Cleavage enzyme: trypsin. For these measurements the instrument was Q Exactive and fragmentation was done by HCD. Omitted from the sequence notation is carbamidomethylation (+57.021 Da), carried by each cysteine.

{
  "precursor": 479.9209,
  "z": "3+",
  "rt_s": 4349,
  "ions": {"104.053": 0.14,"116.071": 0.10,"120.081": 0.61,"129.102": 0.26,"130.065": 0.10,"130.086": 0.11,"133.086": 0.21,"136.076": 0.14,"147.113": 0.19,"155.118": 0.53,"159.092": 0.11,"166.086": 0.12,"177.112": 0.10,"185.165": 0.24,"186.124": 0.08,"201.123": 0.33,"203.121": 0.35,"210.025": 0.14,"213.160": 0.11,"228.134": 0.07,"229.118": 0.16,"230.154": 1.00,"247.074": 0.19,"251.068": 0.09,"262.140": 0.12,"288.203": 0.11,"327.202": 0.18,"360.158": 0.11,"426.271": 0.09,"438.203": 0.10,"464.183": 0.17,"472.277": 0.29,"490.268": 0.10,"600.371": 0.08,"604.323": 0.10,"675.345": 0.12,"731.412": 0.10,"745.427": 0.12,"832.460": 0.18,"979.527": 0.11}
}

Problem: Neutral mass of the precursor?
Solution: A neutral mass of 1436.741 Da follows from (m/z − 1.00728) × 3.

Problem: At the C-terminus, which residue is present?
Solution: K = lysine.

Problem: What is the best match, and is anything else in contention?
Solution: VMDLFTMKPIDK
Probability correct: 99%

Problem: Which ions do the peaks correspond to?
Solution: 147.113 (y(1)); 262.140 (y(2)); 472.277 (y(4)); 600.371 (y(5)); 731.412 (y(6)); 832.460 (y(7)); 979.527 (y(8)); 490.268 (y(8) 2+); 604.323 (y(10) 2+); 129.102 (y(1)-H2O); 130.086 (y(1)-NH3); 203.121 (a(2)); 360.158 (int MDL); 104.053 (Imm-M); 120.081 (Imm-F)

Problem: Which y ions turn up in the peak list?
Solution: y1, y2, y4, y5, y6, y7, y8 and y10.

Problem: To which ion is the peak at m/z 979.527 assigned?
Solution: You are looking at y(8) at m/z 979.527, which corresponds to the last 8 residues (FTMKPIDK), charge 1+.

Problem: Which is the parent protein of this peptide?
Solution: transketolase (PLOB_00019214, A0ABN8RD74), residues 490 to 501.